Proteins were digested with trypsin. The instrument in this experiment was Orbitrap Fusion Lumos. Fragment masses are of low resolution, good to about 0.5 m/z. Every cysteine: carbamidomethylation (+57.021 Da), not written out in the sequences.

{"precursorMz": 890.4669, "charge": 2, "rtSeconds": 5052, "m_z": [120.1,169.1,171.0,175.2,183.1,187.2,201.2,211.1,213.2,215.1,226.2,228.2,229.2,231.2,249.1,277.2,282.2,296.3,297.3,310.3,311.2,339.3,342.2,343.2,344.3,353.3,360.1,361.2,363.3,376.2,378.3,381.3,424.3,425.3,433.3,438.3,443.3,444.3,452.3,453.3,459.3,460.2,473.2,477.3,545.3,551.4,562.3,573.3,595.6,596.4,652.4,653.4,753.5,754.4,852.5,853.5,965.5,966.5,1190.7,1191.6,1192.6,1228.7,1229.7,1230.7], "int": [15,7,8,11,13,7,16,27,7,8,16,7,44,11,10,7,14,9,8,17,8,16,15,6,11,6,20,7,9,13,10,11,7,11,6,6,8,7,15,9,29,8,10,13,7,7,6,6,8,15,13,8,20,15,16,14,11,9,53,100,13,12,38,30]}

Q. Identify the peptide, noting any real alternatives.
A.
1. VEFTLPQLVTGEYQR | 99%

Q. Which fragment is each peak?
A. {"y(10)": 1190.7, "b(2)": 229.2, "b(4)-H2O": 459.3, "b(2)-H2O": 211.1, "y(6)": 753.5, "y(7)": 852.5, "a(2)": 201.2, "immonium F": 120.1, "y(5) or y(11)++": 652.4, "b(3)": 376.2, "b(4)": 477.3, "y(8)": 965.5, "y(1)": 175.2, "y(8) isotope": 966.5, "b(4)-H2O isotope": 460.2, "a(5)": 562.3}

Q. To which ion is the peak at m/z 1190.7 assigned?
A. The m/z 1190.7 peak is y(10), meaning the last 10 residues (PQLVTGEYQR), charge 1+.